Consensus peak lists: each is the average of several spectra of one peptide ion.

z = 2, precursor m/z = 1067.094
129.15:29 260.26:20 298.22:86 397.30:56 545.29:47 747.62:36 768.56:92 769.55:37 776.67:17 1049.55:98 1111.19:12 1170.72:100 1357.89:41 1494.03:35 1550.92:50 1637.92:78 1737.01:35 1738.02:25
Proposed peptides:
1) AILVVSGHWETATPAVNVIR | 90%
Mods: none
Formula: C97H157N27O27
Monoisotopic mass: 2132.1742 Da
Backbone bonds with an ion: 7 of 19
Order not shown by the fragments: A1-L3, H8-W9, E10-T13, P14-R20
Peak labels:
129.15 29 ?
260.26 20 ?
298.22 86 b3
397.30 56 b4
545.29 47 ?
747.62 36 y13(2+)
768.56 92 y7
769.55 37 y7 isotope
776.67 17 ?
1049.55 98 ?
1111.19 12 ?
1170.72 100 y11
1357.89 41 ?
1494.03 35 y13
1550.92 50 y14
1637.92 78 y15
1737.01 35 y16
1738.02 25 y16 isotope

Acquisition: The sample was prepared from Zea mays. Peptide fragmentation: HCD. Fragment masses are of low resolution, good to about 0.5 m/z.